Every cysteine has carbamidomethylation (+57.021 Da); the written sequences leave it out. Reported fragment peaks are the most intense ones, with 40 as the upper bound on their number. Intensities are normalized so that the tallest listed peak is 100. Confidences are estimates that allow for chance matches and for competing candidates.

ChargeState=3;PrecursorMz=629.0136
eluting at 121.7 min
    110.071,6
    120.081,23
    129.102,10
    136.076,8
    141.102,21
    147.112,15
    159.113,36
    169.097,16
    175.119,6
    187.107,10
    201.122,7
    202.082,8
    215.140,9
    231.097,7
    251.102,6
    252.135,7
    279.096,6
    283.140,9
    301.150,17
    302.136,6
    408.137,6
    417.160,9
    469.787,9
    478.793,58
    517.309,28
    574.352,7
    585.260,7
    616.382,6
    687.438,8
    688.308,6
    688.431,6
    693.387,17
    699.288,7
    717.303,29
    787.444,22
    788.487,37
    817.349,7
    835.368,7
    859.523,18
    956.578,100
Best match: NSVTEADVLPATIQTVVK [99%]
Modified residues: none
Formula: C82H141N21O29
Calculated monoisotopic mass: 1884.0204 Da
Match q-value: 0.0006
Order not fixed by the main ion series: N1-S2, T4-D7, V8-L9, Q14-V17
Peak annotations: [(147.11, "y1"), (574.35, "y5"), (687.44, "y6"), (788.49, "y7"), (859.52, "y8"), (956.58, "y9"), (478.79, "y9^2"), (202.08, "b2"), (301.15, "b3"), (717.30, "b7"), (129.10, "y1-H2O"), (215.14, "y4-NH3^2"), (469.79, "y9-H2O^2"), (283.14, "b3-H2O"), (699.29, "b7-H2O"), (141.10, "internal-PA-CO"), (159.11, "internal-SV-CO"), (169.10, "internal-PA"), (187.11, "internal-SV"), (201.12, "internal-VT"), (231.10, "internal-TE"), (302.14, "internal-TEA"), (417.16, "internal-TEAD")]

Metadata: The enzyme used for digestion was trypsin. Spectra from Q Exactive HF, fragmentation method HCD.